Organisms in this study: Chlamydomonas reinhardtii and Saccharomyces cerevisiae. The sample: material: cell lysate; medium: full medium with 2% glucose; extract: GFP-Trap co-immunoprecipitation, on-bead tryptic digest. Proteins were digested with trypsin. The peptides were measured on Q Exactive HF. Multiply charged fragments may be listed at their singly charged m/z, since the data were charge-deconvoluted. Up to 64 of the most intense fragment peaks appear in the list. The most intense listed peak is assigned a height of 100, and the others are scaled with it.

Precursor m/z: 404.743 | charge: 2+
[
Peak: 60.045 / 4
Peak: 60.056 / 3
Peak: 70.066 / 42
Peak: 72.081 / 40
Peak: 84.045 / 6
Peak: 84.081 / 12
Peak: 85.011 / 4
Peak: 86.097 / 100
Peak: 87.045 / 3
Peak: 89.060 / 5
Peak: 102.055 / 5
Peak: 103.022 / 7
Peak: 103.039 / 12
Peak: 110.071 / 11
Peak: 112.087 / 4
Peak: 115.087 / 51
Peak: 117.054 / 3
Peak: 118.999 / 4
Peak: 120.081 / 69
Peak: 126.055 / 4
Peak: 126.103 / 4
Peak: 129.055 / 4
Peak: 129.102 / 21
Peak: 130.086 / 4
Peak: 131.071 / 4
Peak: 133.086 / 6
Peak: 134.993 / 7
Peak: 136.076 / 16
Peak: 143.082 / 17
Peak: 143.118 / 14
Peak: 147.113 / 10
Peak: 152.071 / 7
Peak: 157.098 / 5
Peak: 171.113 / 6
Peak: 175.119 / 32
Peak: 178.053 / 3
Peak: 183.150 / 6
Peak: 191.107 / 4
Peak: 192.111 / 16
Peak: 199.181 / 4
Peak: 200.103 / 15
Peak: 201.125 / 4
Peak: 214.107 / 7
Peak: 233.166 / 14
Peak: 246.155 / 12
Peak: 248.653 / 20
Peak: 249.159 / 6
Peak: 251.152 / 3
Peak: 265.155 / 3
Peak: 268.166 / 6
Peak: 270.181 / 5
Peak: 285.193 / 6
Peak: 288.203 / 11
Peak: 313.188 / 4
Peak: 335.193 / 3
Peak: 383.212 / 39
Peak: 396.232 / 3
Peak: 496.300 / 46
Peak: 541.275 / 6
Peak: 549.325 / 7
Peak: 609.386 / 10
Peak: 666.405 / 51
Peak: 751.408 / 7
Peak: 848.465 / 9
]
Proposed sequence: [Carbamyl]-VGIIHAR
Probability: 85%
Modifications: carbamylation on the N-terminus; Chemical formula: C35H61N13O9; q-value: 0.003; Source protein: 6,7-dimethyl-8-ribityllumazine synthase (RIB4, P50861); Residues: 20-26; Species: Saccharomyces cerevisiae; Precursor neutral mass: 807.471 Da; Residues whose order the peaks leave open: none
Interpreted peaks: y1 175.119 | y2 246.155 | y3 383.212 | y4 496.300 | y4^2+ 248.653 | y5 609.386 | y6 666.405 | b1 143.082 | b2 200.103 | b3 313.188 | a1 115.087 | a3 285.193 | precursor-NH3^2+ 396.232 | GI-CO internal 143.118 | GI internal 171.113 | IH internal 251.152 | V immonium 72.081 | L/I immonium 86.097 | H immonium 110.071 | R-NH3 immonium 112.087